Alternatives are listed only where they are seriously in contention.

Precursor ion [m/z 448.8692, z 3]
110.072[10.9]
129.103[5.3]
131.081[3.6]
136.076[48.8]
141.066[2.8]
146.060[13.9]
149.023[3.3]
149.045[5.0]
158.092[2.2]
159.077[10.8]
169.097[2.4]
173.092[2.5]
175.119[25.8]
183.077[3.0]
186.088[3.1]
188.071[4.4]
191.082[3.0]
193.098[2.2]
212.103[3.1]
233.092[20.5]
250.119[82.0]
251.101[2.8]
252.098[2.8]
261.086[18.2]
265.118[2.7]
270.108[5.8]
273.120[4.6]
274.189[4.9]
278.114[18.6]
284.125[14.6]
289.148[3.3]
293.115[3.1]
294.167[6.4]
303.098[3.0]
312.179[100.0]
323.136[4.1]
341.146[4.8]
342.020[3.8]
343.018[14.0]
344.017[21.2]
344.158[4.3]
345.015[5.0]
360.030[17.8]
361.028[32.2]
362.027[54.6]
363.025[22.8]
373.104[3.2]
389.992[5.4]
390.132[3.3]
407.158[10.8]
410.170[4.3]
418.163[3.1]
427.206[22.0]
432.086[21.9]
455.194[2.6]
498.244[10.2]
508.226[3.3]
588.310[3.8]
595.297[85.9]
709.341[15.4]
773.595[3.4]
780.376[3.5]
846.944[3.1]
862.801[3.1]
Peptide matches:
1. NYEASANPADHR	99%
Precursor error: +0.2 ppm | Matched intensity: 62% | Protein match: PITH domain-containing protein 1 (PITHD1, Q9GZP4) | Protein positions: 188-199 | Organism: Homo sapiens | Observed mass: 1343.586 Da | Stretches of unproven order: N1-Y2, A4-S5
Fragment assignments: imm(H) 110.072; int AS-CO 131.081; imm(Y) 136.076; int AS-H2O 141.066; y1-NH3 158.092; int AS 159.077; int PA 169.097; y1 175.119; int AN 186.088; int NP 212.103; a2 250.119; b2-NH3 261.086; int YE-CO 265.118; int SAN 273.120; b2 278.114; int PAD 284.125; y5-H2O^2 289.148; int YE 293.115; y2-H2O 294.167; y2 312.179; int ASAN 344.158; b3-NH3 390.132; b3 407.158; y3 427.206; y4 498.244; y5 595.297; y6 709.341; y7 780.376

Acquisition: The sample comes from Homo sapiens. Fragmentation was carried out by HCD.